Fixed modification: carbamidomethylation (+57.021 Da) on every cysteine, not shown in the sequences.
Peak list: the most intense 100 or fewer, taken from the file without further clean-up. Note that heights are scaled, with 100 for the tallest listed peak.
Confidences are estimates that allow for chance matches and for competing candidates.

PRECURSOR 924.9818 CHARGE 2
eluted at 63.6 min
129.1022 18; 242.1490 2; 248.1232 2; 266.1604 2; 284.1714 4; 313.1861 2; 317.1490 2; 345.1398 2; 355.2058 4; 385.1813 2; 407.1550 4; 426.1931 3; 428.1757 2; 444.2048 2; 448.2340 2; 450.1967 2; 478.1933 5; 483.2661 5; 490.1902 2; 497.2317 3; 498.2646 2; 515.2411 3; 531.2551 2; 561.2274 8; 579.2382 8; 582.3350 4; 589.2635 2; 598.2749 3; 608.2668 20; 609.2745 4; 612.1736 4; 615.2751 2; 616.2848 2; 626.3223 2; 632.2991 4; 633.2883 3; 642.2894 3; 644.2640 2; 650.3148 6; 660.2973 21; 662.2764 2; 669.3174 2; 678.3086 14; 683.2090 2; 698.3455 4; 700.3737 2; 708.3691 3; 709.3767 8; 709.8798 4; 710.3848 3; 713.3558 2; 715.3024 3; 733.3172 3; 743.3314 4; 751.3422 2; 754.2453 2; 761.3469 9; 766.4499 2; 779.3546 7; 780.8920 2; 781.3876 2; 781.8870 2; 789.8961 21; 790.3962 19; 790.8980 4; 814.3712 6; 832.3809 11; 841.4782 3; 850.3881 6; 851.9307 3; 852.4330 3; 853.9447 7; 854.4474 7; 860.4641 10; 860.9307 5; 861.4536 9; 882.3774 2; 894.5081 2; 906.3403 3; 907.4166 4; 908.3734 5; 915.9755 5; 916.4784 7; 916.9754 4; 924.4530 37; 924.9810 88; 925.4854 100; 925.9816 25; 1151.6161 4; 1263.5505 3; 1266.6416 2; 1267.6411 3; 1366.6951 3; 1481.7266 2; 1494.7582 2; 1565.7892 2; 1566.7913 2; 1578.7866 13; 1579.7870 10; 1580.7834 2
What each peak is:
  284.1714 y2
  355.2058 y3
  483.2661 y4
  582.3350 y5
  766.4499 y7
  894.5081 y8
  1151.6161 y10
  1266.6416 y11
  1481.7266 y13
  1578.7866 y14
  789.8961 y14++
  853.9447 y15++
  698.3455 b7
  1366.6951 b13
  1494.7582 b14
  1565.7892 b15
  851.9307 b16++
  129.1022 y1-H2O
  266.1604 y2-H2O
  780.8920 y14-H2O++
  781.3876 y14-NH3++
  915.9755 p-H2O++
  924.9810 p++
  313.1861 internal KPS
  428.1757 internal PSQD
  781.8870 y14-NH3++ isotope
  790.3962 y14++ isotope
  790.8980 y14++ 2nd isotope
  852.4330 b16++ isotope
  854.4474 y15++ isotope
  916.4784 p-H2O++ isotope
  916.9754 p-H2O++ 2nd isotope
  925.4854 p++ isotope
  925.9816 p++ 2nd isotope
  1267.6411 y11 isotope
  1566.7913 b15 isotope
  1579.7870 y14 isotope
  1580.7834 y14 2nd isotope
Putative peptide: AAKPSQDQEQALVQAHK, 0.99
Modified residues: none | Chemical formula: C78H129N25O27 | Calculated monoisotopic mass: 1847.9490 Da | Mass error: +0.0 ppm | Matched intensity: 56% | Observed mass: 1847.949 Da | Stretches of unproven order: S5-Q6, Q8-E9, A11-L12

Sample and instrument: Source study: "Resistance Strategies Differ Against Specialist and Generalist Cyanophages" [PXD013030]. The sample: organism: Synechococcus; treatment: cyanophage infection. The proteins had been digested by trypsin. Acquisition details: instrument Q Exactive, fragmentation HCD.